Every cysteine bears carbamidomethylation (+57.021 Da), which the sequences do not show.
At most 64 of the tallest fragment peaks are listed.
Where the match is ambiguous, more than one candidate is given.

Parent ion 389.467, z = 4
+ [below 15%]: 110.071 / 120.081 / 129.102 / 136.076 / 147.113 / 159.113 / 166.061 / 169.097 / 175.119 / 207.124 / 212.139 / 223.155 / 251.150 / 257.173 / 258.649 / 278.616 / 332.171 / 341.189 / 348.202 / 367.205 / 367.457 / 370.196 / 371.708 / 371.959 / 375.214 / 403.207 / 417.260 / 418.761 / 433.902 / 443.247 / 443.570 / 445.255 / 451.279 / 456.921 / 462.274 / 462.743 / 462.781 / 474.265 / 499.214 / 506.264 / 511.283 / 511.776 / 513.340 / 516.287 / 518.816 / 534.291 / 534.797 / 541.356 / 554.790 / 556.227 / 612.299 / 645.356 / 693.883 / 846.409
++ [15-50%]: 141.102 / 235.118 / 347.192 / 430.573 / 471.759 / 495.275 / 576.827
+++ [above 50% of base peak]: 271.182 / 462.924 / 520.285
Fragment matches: {"175.119": "y1", "541.356": "y4", "271.182": "y4 2+", "443.247": "y7 2+", "471.759": "y8 2+", "520.285": "y9 2+", "347.192": "y9 3+", "576.827": "y10 2+", "645.356": "y11 2+", "430.573": "y11 3+", "693.883": "y12 2+", "462.924": "y12 3+", "495.275": "y13 3+", "371.708": "y13 4+", "169.097": "b2", "403.207": "b4", "516.287": "b5", "258.649": "b5 2+", "511.283": "y9-H2O 2+", "511.776": "y9-NH3 2+", "141.102": "a2", "375.214": "a4", "207.124": "PH-CO internal", "223.155": "HL-CO internal", "235.118": "PH internal", "251.150": "HL internal", "332.171": "PPH internal", "348.202": "PHL internal", "445.255": "PPHL internal", "499.214": "PGTQD internal", "110.071": "imm. H", "371.959": "y13 4+ iso1"}
Candidate: APPHLPGTQDPLRR
Certainty: 99%
Other candidates: none found
PTMs: none; Calculated mass: 1553.8427 Da; Bonds covered: 9 of 13; Measured neutral mass: 1553.839 Da; Order taken from the database: T8-D10, P11-R13

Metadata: The sample: run type: standard. The experiment used HCD for fragmentation. Source: synthetic peptides.